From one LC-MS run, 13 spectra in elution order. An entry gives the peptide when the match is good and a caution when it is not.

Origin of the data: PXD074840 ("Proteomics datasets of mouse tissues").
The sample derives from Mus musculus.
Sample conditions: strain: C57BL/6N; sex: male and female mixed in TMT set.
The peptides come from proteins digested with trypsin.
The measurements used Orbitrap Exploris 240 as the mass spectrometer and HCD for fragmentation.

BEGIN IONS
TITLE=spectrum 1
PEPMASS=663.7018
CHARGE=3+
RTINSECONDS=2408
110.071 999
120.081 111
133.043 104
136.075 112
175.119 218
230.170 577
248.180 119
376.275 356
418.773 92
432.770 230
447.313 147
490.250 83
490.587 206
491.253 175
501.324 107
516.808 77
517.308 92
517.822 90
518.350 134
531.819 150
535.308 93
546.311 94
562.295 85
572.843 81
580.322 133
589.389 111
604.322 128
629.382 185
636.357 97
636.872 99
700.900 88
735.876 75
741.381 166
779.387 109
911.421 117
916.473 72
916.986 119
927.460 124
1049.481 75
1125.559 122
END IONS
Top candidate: (tmt)-K(tmt)YNPTWHC(cam)IVGR - 90%
Chemical formula: C85[13C]8H143N23[15N]2O21S; Theoretical neutral mass: 1988.0820 Da; Matched intensity: 46%; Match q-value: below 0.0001
Interpreted peaks: 110.071 imm H, 133.043 imm C(cam), 136.075 imm Y, 175.119 y1, 230.170 intact tag, 432.770 b3²⁺, 531.819 b5²⁺, 604.322 y5, 741.381 y6, 927.460 y7, 1125.559 y9

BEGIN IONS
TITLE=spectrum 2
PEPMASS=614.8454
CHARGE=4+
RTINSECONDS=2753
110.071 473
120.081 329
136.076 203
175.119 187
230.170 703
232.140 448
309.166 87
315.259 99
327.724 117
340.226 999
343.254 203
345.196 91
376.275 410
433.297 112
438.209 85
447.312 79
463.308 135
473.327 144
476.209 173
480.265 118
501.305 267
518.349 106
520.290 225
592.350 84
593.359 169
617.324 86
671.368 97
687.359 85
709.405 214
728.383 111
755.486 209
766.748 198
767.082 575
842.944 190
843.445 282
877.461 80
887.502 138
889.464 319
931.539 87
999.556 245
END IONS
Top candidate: (tmt)-DLAK(tmt)DITSDTSGDFRK(tmt) - 90%
Chemical formula: C98[13C]12H181N24[15N]3O35; Theoretical neutral mass: 2455.3527 Da; Matched intensity: 41%; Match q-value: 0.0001
Interpreted peaks: 120.081 imm F, 230.170 intact tag, 340.226 y3²⁺, 345.196 b1, 376.275 y1, 501.305 b5²⁺, 520.290 y7²⁺, 709.405 b9²⁺, 728.383 y11²⁺, 889.464 b13²⁺

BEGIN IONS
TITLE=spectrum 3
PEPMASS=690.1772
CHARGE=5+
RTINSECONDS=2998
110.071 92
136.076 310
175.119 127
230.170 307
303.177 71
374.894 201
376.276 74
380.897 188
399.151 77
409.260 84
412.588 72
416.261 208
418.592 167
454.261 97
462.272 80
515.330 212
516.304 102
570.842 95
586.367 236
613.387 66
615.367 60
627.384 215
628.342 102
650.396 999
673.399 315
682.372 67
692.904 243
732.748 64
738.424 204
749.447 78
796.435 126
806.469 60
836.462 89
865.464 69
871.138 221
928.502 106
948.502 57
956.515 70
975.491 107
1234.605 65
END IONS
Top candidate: (tmt)-SHIDK(tmt)TLMLNEDK(tmt)PADDYSAVLQR - 99%
Chemical formula: C142[13C]12H251N36[15N]3O47S; Theoretical neutral mass: 3445.8484 Da; Matched intensity: 67%; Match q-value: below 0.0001
Interpreted peaks: 110.071 imm H, 136.076 imm Y, 175.119 y1, 230.170 intact tag, 303.177 y2, 380.897 b6³⁺, 399.151 int(PADD), 416.261 y3, 418.592 b7³⁺, 454.261 b2, 462.272 b8³⁺, 515.330 y4, 570.842 b6²⁺, 586.367 y5, 627.384 b7²⁺, 673.399 y6, 682.372 b4, 692.904 b8²⁺, 738.424 b13³⁺, 749.447 b9²⁺, 796.435 y12²⁺, 806.469 b10²⁺, 836.462 y7, 871.138 b17³⁺, 928.502 b12²⁺, 975.491 y15²⁺, 1234.605 y11

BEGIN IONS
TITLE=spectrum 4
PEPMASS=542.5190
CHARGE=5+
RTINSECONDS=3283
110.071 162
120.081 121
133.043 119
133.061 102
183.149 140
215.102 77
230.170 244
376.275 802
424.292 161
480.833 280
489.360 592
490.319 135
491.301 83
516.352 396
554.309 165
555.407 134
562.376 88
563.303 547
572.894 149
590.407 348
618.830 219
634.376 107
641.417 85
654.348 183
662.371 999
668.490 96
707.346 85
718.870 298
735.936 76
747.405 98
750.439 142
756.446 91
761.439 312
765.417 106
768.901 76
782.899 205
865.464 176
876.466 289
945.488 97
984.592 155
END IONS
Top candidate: (tmt)-DLQHRLDEAEQLALK(tmt)GGK(tmt) - 50%; (tmt)-DLQHRLDEAEQIALK(tmt)GGK(tmt) - 50%
Mass alone cannot separate the I and L versions.
Interpreted peaks, taking the likeliest candidate: 110.071 imm H, 230.170 intact tag, 376.275 y1, 424.292 y4²⁺, 480.833 y5²⁺, 490.319 y3, 516.352 y6²⁺, 554.309 b7²⁺, 572.894 y7²⁺, 618.830 b8²⁺, 654.348 b9²⁺, 718.870 b10²⁺, 782.899 b11²⁺, 984.592 y14-H2O²⁺

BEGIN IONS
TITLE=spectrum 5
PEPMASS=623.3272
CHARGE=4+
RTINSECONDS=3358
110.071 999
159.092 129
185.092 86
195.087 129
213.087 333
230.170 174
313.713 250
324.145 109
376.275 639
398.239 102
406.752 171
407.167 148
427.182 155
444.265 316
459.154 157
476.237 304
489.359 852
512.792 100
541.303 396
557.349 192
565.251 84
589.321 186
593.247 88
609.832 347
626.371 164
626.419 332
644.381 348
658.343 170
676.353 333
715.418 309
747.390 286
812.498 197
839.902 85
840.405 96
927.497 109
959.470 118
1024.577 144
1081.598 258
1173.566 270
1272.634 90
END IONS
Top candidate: (tmt)-MDISAPDVDVHGPDWHLK(tmt) - 75%; (tmt)-VDISAPDMDVHGPDWHLK(tmt) - 25%
More than one peptide fits the precursor and some of the fragments.
Interpreted peaks, taking the likeliest candidate: 110.071 imm H, 159.092 imm W, 185.092 int(PD-CO), 195.087 int(HG), 213.087 int(PD), 230.170 intact tag, 313.713 y3²⁺, 324.145 int(WH), 376.275 y1, 398.239 y4-NH3²⁺, 406.752 y4²⁺, 407.167 int(HGPD), 427.182 int(PDVD), 476.237 b2, 489.359 y2, 512.792 y6²⁺, 541.303 y7²⁺, 589.321 b3, 609.832 y8²⁺, 626.419 y3, 658.343 b4-H2O, 676.353 b4, 747.390 b5, 812.498 y4, 839.902 b14²⁺, 840.405 b14²⁺+i, 959.470 b7, 1024.577 y6, 1081.598 y7, 1173.566 b9, 1272.634 b10

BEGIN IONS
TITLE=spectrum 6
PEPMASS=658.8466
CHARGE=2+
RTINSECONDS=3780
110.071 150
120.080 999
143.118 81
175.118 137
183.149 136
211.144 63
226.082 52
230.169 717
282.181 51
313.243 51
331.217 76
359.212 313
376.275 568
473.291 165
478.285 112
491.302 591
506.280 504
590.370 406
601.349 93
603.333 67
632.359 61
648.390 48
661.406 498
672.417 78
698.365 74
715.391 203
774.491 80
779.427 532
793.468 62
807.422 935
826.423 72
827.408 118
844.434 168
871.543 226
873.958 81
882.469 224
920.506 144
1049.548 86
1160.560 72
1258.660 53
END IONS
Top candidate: (tmt)-FGTLFTMDR - 90%
Chemical formula: C57[13C]4H94N13[15N]O16S; Theoretical neutral mass: 1315.6797 Da; Matched intensity: 21%; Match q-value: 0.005
Interpreted peaks: 120.080 imm F, 175.118 y1, 230.169 intact tag, 648.390 b4
Probably mixed in: (tmt)-EFPGFLENQK(tmt)DPLAVDK(tmt) [z=4] - 376.275 y1, 491.302 y2, 506.280 b2, 590.370 y3, 603.333 b3, 661.406 y4, 774.491 y5, 807.422 b5, 871.543 y6, 920.506 b6, 1049.548 b7

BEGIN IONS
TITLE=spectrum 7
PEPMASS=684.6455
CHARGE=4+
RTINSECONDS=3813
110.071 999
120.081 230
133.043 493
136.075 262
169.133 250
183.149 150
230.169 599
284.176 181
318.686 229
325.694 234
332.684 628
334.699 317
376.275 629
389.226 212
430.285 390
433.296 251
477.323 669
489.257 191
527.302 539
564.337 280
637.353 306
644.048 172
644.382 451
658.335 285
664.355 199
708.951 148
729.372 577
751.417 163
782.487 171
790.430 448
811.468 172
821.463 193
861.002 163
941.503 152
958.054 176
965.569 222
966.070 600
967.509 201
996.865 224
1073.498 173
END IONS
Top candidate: (tmt)-EPAHLMSLFGGK(tmt)PM(ox)IIYK(tmt) - 40%; (tmt)-EPAHLM(ox)SLFGGK(tmt)PMIIYK(tmt) - 20%
The site of the modification is ambiguous.
Interpreted peaks, taking the likeliest candidate: 110.071 imm H, 120.081 imm F, 136.075 imm Y, 230.169 intact tag, 332.684 b4²⁺, 376.275 y1, 389.226 b5²⁺, 489.257 b7-H2O²⁺, 527.302 b3, 664.355 b4

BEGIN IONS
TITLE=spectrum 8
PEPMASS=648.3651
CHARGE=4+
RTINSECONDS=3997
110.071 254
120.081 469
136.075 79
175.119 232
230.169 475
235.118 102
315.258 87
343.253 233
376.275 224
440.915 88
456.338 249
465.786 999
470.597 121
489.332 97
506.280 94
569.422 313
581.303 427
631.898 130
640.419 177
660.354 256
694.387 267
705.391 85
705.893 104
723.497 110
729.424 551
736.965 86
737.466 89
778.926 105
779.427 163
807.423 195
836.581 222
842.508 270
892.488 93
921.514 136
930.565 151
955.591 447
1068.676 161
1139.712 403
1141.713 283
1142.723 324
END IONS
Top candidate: (tmt)-DLK(tmt)DPHSSAFLNLIGYVSR - 90%
Chemical formula: C112[13C]8H190N28[15N]2O33; Theoretical neutral mass: 2589.4321 Da; Matched intensity: 45%; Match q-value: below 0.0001
Interpreted peaks: 110.071 imm H, 120.081 imm F, 136.075 imm Y, 175.119 y1, 230.169 intact tag, 465.786 b4²⁺, 470.597 b9³⁺, 581.303 y5, 694.387 y6, 705.391 b9²⁺, 705.893 b9²⁺+i, 778.926 b10²⁺, 779.427 b10²⁺+i, 892.488 b12²⁺, 921.514 y8, 930.565 b4

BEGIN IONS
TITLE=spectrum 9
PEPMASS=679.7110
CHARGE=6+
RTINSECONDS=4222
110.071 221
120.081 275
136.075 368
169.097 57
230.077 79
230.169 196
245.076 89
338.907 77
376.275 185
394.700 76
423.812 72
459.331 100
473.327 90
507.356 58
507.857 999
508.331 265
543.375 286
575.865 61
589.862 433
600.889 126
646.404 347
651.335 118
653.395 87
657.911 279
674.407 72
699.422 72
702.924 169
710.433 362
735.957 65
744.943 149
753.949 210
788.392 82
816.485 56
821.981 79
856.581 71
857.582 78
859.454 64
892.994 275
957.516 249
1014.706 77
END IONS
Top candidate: (tmt)-SK(tmt)IVEYLQSYDEITAMTGDGVNDAPALK(tmt)K(tmt) - 99%
Chemical formula: C170[13C]16H302N38[15N]4O56S; Theoretical neutral mass: 4072.2214 Da; Matched intensity: 77%; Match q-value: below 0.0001
Interpreted peaks: 136.075 imm Y, 169.097 int(AP), 230.077 int(ND), 230.169 intact tag, 245.076 int(DE), 338.907 y5³⁺, 376.275 y1, 423.812 y3²⁺, 459.331 y4²⁺, 507.857 y5²⁺, 508.331 b5²⁺, 543.375 y6²⁺, 589.862 b6²⁺, 600.889 y7²⁺, 646.404 b7²⁺, 657.911 y8²⁺, 710.433 b8²⁺, 735.957 y10²⁺, 744.943 b9-H2O²⁺, 753.949 b9²⁺, 821.981 y12²⁺, 892.994 b11²⁺, 957.516 b12²⁺, 1014.706 y5

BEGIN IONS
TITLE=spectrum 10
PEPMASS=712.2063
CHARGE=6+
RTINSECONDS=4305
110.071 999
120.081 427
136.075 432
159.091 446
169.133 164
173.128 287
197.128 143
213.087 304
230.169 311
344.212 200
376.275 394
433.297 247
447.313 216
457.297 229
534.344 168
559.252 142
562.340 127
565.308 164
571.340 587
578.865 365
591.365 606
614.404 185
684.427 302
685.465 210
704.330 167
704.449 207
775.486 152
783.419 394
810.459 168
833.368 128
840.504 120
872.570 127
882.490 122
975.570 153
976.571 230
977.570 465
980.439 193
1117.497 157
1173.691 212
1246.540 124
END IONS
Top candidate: (tmt)-MLDSGADYLHLDVMDGHFVPNITFGHPVVESLRK(tmt) - 60%
Interpreted peaks: 110.071 imm H, 120.081 imm F, 136.075 imm Y, 230.169 intact tag, 376.275 y1, 571.340 y13³⁺, 578.865 y8²⁺

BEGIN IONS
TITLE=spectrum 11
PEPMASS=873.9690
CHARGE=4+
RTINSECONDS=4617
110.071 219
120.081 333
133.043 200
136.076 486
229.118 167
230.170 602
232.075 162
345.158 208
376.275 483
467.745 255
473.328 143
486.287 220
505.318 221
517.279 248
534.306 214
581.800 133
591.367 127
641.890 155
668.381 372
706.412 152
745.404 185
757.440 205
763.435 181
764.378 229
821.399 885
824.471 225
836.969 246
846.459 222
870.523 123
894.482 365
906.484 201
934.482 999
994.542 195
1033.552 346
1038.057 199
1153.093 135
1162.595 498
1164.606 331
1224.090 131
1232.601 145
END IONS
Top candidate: (tmt)-AAVAASGLNTVLEGDGQFTLLAPTNEAFEK(tmt) - 60%
Interpreted peaks: 120.081 imm F, 230.170 intact tag, 376.275 y1, 505.318 y2, 757.440 b7, 846.459 y13-H2O²⁺, 870.523 b8, 1164.606 y8
Probably mixed in: (tmt)-AGQYDGLVELATIC(cam)ALC(cam)NDSSLDFNETK(tmt)GVYEK(tmt) [z=5] - 486.287 b3, 668.381 y3, 764.378 b5, 821.399 b6, 824.471 y5, 934.482 b7, 1033.552 b8, 1162.595 b9

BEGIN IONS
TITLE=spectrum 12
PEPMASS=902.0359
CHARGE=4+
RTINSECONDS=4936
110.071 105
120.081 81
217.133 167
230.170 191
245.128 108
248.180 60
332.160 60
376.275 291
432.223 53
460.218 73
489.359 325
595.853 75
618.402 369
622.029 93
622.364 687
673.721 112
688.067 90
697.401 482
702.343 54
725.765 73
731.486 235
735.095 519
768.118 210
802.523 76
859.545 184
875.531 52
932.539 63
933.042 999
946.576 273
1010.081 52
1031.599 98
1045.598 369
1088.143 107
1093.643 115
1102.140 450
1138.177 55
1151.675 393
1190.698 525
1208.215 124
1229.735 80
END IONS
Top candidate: (tmt)-IK(tmt)EWVDK(tmt)YDPGALVIPFSGALELK(tmt) - 99%
Chemical formula: C160[13C]16H278N32[15N]4O43; Theoretical neutral mass: 3604.1092 Da; Matched intensity: 90%; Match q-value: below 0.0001
Interpreted peaks: 120.081 imm F, 217.133 int(PF-CO), 230.170 intact tag, 245.128 int(PF), 332.160 int(PFS), 376.275 y1, 460.218 int(PFSGA), 489.359 y2, 595.853 y9²⁺, 618.402 y3, 622.364 b9³⁺, 673.721 b11³⁺, 697.401 b12³⁺, 731.486 y4, 735.095 b13³⁺, 768.118 b14³⁺, 802.523 y5, 859.545 y6, 875.531 b8²⁺, 933.042 b9²⁺, 946.576 y7, 1010.081 b11²⁺, 1045.598 b12²⁺, 1093.643 y8, 1102.140 b13²⁺, 1151.675 b14²⁺, 1190.698 y9, 1208.215 b15²⁺, 1229.735 b6

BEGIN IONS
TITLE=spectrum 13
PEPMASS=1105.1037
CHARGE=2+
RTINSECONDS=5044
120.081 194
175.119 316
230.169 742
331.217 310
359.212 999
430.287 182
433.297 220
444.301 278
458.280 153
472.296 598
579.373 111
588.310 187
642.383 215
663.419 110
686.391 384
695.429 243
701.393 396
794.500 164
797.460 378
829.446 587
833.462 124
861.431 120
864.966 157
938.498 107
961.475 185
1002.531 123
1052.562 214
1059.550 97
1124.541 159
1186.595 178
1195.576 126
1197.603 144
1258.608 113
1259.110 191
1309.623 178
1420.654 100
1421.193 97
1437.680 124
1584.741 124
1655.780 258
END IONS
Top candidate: (tmt)-LDLDFPNLPYLMDGK(tmt) - 90%
Chemical formula: C97[13C]8H163N19[15N]2O28S; Theoretical neutral mass: 2208.1906 Da; Matched intensity: 23%; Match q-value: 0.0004
Interpreted peaks: 120.081 imm F, 230.169 intact tag, 430.287 a2, 433.297 y2, 458.280 b2, 686.391 b4, 833.462 b5, 1052.562 y7